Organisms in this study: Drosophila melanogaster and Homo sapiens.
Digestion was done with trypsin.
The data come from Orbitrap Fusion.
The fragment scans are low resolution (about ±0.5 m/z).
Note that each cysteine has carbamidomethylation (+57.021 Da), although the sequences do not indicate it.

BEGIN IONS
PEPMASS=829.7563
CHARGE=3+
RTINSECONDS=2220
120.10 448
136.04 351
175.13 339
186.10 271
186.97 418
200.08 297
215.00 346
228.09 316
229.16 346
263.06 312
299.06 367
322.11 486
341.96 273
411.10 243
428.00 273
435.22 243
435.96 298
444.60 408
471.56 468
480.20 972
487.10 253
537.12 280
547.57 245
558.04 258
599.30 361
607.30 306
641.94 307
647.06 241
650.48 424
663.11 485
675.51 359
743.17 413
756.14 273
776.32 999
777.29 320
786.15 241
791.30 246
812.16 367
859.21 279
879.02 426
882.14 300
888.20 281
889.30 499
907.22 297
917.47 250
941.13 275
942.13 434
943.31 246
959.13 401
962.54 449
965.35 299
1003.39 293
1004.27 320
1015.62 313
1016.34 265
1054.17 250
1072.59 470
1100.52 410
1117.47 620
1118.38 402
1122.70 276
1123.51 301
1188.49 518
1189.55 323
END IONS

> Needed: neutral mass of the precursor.
2486.247 Da, from (m/z − 1.00728) × 3.

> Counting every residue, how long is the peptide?
Residue count: 23.

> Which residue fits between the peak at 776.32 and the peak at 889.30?
Here the gap is 112.98, a match for leucine or isoleucine (L/I) with its residue mass of 113.08.

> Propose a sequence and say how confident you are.
- QGGGQM[Oxidation]NAQAINLANNLLNNLFR (99%)

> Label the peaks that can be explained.
| m/z | ion |
|---|---|
| 175.13 | y1+ |
| 322.11 | y2+ |
| 435.22 | y3+ |
| 663.11 | y5+ |
| 776.32 | y6+ |
| 889.30 | y7+ |
| 1003.39 | y8+ |
| 1117.47 | y9+ |
| 1188.49 | y10+ |
| 1123.51 | y20++ |
| 186.10 | b2+ |
| 428.00 | b5+ |
| 888.20 | b9+ |
| 959.13 | b10+ |
| 537.12 | b11++ |
| 650.48 | b13++ |
| 411.10 | b5-NH3+ |
| 558.04 | b6-NH3+ |
| 941.13 | b10-H2O+ |
| 215.00 | a3+ |
| 743.17 | b15++ or b8-NH3+ |
| 120.10 | immonium F |
| 777.29 | y6+ isotope |
| 1118.38 | y9+ isotope |
| 1189.55 | y10+ isotope |

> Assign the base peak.
The peak at m/z 776.32 is assigned to y6+, which represents the last 6 residues (LNNLFR), charge 1+.

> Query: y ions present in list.
y1, y2, y3, y5, y6, y7, y8, y9, y10 and y20.

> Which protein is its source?
Zinc finger protein on ecdysone puffs (Pep, P41073, Drosophila melanogaster), residues 76 to 98; the same sequence is also encoded elsewhere (other genes: 2).